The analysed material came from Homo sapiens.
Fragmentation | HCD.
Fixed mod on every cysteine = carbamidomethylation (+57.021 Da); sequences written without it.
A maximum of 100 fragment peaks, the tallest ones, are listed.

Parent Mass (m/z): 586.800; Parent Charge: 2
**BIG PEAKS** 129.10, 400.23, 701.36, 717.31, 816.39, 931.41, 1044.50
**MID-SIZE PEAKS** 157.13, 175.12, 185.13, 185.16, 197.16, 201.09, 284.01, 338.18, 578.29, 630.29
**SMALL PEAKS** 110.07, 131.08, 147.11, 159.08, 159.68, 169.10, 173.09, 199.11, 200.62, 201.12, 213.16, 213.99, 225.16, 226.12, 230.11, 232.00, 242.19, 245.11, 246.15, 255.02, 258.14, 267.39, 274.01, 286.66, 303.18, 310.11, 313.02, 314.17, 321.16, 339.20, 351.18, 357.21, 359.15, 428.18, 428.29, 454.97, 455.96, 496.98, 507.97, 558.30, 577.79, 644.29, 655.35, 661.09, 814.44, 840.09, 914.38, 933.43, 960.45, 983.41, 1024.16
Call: KIDVSYEYR, probability 0.99
PTMs: none; Molecular formula: C53H81N13O17; Calculated mass: 1171.5873 Da; Intensity explained: 40%; Cleavages seen: 7 of 8; Source protein: Raftlin (RFTN1, Q14699); Position in protein: 31-39; Measured neutral mass: 1171.585 Da; Order not shown by the fragments: Y6-E7
What each peak is: 175.12: y1; 225.16: b2-NH3; 242.19: b2; 321.16: y2-NH3; 338.18: y2; 339.20: b3-H2O; 357.21: b3; 577.79: parent-H2O^2; 578.29: parent-NH3^2; 630.29: y4; 717.31: y5; 816.39: y6; 914.38: y7-NH3; 931.41: y7; 1044.50: y8